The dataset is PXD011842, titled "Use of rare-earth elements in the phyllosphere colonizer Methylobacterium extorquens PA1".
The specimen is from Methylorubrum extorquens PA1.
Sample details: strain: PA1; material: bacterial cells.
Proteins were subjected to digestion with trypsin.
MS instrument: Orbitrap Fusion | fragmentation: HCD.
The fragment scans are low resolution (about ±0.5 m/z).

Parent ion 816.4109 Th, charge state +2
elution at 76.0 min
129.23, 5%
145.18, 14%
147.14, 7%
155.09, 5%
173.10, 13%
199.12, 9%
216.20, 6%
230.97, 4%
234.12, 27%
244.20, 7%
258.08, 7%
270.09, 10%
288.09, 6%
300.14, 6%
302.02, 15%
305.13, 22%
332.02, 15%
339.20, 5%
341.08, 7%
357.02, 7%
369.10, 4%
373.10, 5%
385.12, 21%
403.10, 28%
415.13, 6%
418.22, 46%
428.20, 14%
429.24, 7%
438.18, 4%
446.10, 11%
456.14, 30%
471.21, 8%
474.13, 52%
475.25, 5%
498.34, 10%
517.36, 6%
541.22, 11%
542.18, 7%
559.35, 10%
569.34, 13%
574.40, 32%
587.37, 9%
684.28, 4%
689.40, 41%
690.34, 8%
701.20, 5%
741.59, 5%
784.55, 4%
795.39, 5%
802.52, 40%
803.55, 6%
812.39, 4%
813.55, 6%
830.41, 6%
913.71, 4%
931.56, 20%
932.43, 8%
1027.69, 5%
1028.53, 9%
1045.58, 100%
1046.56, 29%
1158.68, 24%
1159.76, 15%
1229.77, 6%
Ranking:
1. ATDDAINEIDGVLASK - 99%
Formula: C68H114N18O28; Monoisotopic mass: 1630.8050 Da; Precursor error: +1.4 ppm; Intensity explained: 78%; Bonds covered: 14 of 15; Protein match: Ribosome-recycling factor (frr, A9W4H6); Residues: 165-180; Neutral mass: 1630.807 Da; Order not shown by the fragments: A1-T2
Identified fragments:
  145.18 a2
  147.14 y1
  155.09 b2-18
  173.10 b2
  216.20 y2-18
  234.12 y2
  270.09 b3-18
  288.09 b3
  305.13 y3
  385.12 b4-18
  403.10 b4
  418.22 y4
  456.14 b5-18
  474.13 b5
  475.25 b5 isotope
  517.36 y5
  559.35 a6
  569.34 b6-18
  574.40 y6
  587.37 b6
  684.28 b7-17
  689.40 y7
  690.34 y7 isotope
  701.20 b7
  784.55 y8-18
  802.52 y8
  803.55 y8 isotope
  812.39 b8-18
  830.41 b8
  931.56 y9
  932.43 y9 isotope
  1027.69 y10-18
  1028.53 y10-17
  1045.58 y10
  1046.56 y10 isotope
  1158.68 y11
  1159.76 y11 isotope
  1229.77 y12